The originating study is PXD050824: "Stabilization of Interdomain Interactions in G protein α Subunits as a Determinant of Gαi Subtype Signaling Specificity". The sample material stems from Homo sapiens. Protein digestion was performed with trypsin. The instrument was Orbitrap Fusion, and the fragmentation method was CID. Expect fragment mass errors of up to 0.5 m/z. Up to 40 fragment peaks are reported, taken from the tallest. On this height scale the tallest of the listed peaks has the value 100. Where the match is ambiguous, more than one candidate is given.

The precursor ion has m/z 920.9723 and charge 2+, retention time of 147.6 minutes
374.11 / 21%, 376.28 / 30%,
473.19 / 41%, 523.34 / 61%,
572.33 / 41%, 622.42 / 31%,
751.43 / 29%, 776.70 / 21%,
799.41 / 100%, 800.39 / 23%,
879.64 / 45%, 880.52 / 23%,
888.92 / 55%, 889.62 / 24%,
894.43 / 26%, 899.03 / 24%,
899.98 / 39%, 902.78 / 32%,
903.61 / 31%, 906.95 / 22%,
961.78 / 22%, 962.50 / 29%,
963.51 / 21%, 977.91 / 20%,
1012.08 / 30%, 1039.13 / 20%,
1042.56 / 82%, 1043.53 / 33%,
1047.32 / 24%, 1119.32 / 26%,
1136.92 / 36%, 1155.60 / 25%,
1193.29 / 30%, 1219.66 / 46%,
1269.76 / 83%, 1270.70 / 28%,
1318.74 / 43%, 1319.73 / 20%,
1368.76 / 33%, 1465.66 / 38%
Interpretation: [Acetyl]-MEAVVNLYQEVM[Oxidation]K[TMT6plex]
How sure: firm, 99%
Alternatives: none found
Elemental formula: C78[13C]4H134N17[15N]O25S2 | Calculated mass: 1839.9313 Da | Matched intensity: 66% | Bonds covered: 10 of 12 | Protein: Very long chain fatty acid elongase 1 (ELOVL1, Q9BW60) | Location: 1-13 | Organism: Homo sapiens | Measured neutral mass: 1839.930 Da | Order not shown by the fragments: M1-A3
Labelled peaks: b3 at 374.11, y1 at 376.28, b4 at 473.19, y2 at 523.34, b5 at 572.33, y3 at 622.42, y4 at 751.43, b7 at 799.41, b7 M+1 at 800.39, y5 at 879.64, y5 M+1 at 880.52, b8 at 962.50, b8 M+1 at 963.51, y6 at 1042.56, y6 M+1 at 1043.53, y7 at 1155.60, b10 at 1219.66, y8 at 1269.76, y8 M+1 at 1270.70, b11 at 1318.74, b11 M+1 at 1319.73, y9 at 1368.76, b12 at 1465.66